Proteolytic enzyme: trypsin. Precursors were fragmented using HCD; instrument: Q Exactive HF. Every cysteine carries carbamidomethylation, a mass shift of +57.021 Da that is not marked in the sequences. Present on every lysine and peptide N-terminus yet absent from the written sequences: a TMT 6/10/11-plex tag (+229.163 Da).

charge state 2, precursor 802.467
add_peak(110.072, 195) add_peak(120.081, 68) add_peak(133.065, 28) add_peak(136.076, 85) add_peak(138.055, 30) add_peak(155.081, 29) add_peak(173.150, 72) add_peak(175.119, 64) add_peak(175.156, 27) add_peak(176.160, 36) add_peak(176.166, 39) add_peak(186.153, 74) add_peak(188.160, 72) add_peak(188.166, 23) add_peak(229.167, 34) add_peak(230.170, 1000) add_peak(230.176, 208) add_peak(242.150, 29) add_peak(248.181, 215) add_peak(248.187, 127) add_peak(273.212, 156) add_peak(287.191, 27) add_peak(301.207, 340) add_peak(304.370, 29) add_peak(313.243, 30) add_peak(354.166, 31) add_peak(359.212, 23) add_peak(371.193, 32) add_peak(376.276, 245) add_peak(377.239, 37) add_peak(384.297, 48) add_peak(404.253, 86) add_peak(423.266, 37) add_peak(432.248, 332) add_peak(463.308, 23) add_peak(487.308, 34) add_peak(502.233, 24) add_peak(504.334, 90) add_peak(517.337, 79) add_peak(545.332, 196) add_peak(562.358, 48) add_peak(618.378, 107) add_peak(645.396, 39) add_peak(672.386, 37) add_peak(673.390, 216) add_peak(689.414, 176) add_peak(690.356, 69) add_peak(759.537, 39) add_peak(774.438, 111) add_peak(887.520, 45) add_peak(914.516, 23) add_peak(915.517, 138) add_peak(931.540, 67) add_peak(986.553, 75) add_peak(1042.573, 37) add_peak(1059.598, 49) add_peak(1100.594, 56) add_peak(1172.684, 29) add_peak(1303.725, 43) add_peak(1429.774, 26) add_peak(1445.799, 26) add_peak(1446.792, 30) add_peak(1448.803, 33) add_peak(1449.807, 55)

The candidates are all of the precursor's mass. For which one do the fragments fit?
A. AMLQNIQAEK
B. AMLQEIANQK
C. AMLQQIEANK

Answer: B
b and y ions matched to peaks: 9 for A, 15 for B and 10 for C.

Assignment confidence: very high
Interpreted peaks:
tag ion 230.170
internal LQ 242.150
a1 273.212
b1 301.207
internal LQE 371.193
y1 376.276
a2 404.253
b2 432.248
y2-NH3 487.308
internal MLQE 502.233
y2 504.334
a3 517.337
b3 545.332
y3 618.378
a4 645.396
y4-NH3 672.386
b4 673.390
y4 689.414
a6 887.520
y6-NH3 914.516
b6 915.517
y6 931.540
b7 986.553
y7-NH3 1042.573
y7 1059.598
b8 1100.594
y8 1172.684
y9 1303.725